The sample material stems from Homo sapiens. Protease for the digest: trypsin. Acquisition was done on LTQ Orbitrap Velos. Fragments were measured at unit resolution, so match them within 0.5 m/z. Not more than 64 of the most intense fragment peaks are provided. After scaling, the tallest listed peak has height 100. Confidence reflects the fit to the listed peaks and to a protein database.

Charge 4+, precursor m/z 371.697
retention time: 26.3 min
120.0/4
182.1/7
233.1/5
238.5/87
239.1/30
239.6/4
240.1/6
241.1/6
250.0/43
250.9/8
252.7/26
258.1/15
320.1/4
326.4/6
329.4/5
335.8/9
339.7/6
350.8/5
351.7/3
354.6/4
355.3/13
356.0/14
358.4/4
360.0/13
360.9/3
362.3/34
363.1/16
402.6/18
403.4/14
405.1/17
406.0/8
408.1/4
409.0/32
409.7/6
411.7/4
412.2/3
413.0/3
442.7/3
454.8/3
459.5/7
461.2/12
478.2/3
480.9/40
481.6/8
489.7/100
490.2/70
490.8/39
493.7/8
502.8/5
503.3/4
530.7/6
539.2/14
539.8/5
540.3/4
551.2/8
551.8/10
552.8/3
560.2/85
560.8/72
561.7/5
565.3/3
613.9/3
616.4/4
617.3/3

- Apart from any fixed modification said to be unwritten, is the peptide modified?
  Modifications to report: none.

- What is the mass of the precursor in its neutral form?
  It is 1482.759 Da, since (m/z − 1.00728) × 4 gives that value.

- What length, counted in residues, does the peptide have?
  Residue count: 13.

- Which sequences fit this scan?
  RGIHVDQSDLLCK
Probability correct: 90%
Other candidates: n/a

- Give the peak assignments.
  250.0 y2 | 461.2 y8++

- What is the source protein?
  Rab5 GDP/GTP exchange factor (RABGEF1, Q9UJ41), residues 8 to 20.

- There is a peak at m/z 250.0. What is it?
  What appears at m/z 250.0 is y2, namely the last 2 residues (CK), charge 1+.

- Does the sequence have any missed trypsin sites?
  Count: 1. Location: after R1.

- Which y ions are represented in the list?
  y2 and y8.